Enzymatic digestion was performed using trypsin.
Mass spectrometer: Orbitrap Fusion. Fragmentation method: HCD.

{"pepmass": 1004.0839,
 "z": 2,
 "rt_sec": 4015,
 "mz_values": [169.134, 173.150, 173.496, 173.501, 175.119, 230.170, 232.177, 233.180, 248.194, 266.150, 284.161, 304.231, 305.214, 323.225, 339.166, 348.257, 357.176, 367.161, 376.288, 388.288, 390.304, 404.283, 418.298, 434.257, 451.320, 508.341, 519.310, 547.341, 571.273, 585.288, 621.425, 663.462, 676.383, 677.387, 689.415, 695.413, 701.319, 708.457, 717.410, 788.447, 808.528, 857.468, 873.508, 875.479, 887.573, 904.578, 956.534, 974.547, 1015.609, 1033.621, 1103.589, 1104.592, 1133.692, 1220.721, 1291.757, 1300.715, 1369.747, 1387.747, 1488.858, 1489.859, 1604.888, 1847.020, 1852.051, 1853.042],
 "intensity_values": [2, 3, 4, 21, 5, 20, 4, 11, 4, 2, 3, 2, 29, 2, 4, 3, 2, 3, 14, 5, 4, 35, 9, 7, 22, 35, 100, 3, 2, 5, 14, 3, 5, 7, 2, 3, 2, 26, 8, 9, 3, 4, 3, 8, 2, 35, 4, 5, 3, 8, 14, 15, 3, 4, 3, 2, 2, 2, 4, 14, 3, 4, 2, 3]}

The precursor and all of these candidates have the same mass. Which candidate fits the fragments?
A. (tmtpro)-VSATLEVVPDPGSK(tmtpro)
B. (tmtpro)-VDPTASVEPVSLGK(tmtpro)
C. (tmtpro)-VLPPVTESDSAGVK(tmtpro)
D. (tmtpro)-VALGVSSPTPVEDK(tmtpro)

Chosen: B ((tmtpro)-VDPTASVEPVSLGK(tmtpro)).

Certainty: 0.99
Labelled peaks:
  266.150 int PVS-H2O
  284.161 int PVS
  305.214 tag ion
  357.176 int PTAS
  376.288 a1
  404.283 b1
  451.320 y1
  508.341 y2
  519.310 b2
  585.288 int PTASVE
  621.425 y3
  689.415 a4
  708.457 y4
  717.410 b4
  788.447 b5
  857.468 b6-H2O
  875.479 b6
  904.578 y6
  956.534 b7-H2O
  974.547 b7
  1015.609 y7-H2O
  1033.621 y7
  1103.589 b8
  1104.592 b8 isotope
  1488.858 y12